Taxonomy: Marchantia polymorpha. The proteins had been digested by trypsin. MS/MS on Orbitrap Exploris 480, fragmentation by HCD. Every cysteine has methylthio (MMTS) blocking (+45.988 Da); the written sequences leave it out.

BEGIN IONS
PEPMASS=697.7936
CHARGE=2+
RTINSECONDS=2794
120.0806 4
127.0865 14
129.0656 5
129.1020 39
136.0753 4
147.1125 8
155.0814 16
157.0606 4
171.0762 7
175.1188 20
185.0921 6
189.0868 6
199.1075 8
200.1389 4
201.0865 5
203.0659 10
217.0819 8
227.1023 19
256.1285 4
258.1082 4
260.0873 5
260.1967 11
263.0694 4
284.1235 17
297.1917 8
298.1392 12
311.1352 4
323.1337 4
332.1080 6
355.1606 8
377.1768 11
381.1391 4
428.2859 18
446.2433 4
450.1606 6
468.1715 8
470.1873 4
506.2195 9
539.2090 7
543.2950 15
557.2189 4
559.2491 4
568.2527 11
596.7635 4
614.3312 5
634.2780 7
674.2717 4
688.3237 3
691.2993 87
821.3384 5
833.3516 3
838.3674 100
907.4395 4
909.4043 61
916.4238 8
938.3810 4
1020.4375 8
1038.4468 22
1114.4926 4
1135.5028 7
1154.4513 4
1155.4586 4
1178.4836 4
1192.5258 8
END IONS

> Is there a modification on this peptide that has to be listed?
No, nothing to report.

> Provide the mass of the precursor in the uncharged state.
The value is 1393.573 Da, the product of (m/z − 1.00728) and 2.

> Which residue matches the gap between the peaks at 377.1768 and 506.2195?
Difference 129.0427, in line with glutamate (E) (residue mass 129.0426).

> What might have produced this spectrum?
SDGPEAFGQESDR (99%)

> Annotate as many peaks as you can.
y_1 (175.1188); y_3 (377.1768); y_4 (506.2195); y_5 (634.2780); y_6 (691.2993); y_7 (838.3674); y_8 (909.4043); y_9 (1038.4468); y_10 (1135.5028); y_10 2+ (568.2527); y_11 (1192.5258); y_11 2+ (596.7635); b_2 (203.0659); b_3 (260.0873); b_6 (557.2189); y_6-NH3 (674.2717); y_7-NH3 (821.3384); y_9-H2O (1020.4375); y_10-H2O 2+ (559.2491); b_5-H2O (468.1715); b_6-H2O (539.2090); internal GP-CO (127.0865); internal GP (155.0814); internal ES-CO (189.0868); internal PE-CO (199.1075); internal EA (201.0865); internal ES (217.0819); internal PE (227.1023); internal QE (258.1082); internal GPE (284.1235); internal PEA (298.1392); internal ESD (332.1080); internal GPEA (355.1606); immonium F (120.0806)

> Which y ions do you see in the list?
y1, y3, y4, y5, y6, y7, y8, y9, y10 and y11.

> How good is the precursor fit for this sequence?
Compared with the calculated m/z (697.7946), the error amounts to -1.4 ppm.

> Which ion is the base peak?
m/z 838.3674: y_7, the last 7 residues (FGQESDR), charge 1+.